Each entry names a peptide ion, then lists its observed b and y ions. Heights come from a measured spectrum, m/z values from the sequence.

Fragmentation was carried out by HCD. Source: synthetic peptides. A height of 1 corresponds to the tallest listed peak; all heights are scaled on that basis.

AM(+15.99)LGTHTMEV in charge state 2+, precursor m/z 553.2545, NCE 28
118.086,0.323 y1
219.080,0.873 b2
494.715,0.220 b9 2+
728.340,0.078 b7
774.345,0.340 y7
859.380,0.182 b8
887.429,1.000 y8
988.423,0.345 b9

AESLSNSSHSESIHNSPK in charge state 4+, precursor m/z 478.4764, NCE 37
147.113,0.278 y1
201.087,1.000 b2
244.166,0.908 y2
288.119,0.130 b3
291.653,0.181 y5 2+
331.198,0.446 y3
437.209,0.030 y12 3+
445.241,0.491 y4
499.749,0.113 y9 2+
568.278,0.422 y10 2+
582.299,0.551 y5
611.794,0.220 y11 2+
655.310,0.280 y12 2+
695.383,0.109 y6
712.332,0.148 y13 2+
755.848,0.753 y14 2+
782.416,0.284 y7
998.490,0.684 y9
1135.549,0.177 y10
1222.581,0.097 y11

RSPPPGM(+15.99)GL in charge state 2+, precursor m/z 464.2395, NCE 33
132.102,0.128 y1
189.123,0.238 y2
219.627,0.109 b4 2+
244.140,0.173 b2
268.153,0.032 b5 2+
296.664,0.157 b6 2+
336.159,0.077 y3
341.193,0.102 b3
370.181,0.105 b7 2+
393.180,0.007 y4
398.692,0.032 b8 2+
438.246,0.128 b4
490.233,0.105 y5
535.299,0.019 b5
587.286,0.083 y6
592.320,1.000 b6
684.339,0.044 y7
739.356,0.214 b7
796.377,0.146 b8

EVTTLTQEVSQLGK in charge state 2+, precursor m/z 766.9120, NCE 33
147.113,0.215 y1
204.134,0.332 y2
229.118,0.370 b2
317.218,0.234 y3
330.166,0.121 b3
431.214,0.046 b4
445.277,0.110 y4
532.309,0.480 y5
631.377,0.273 y6
760.420,0.317 y7
888.479,0.329 y8
902.447,0.051 b8
989.526,1.000 y9
1102.610,0.285 y10
1203.658,0.207 y11
1304.706,0.186 y12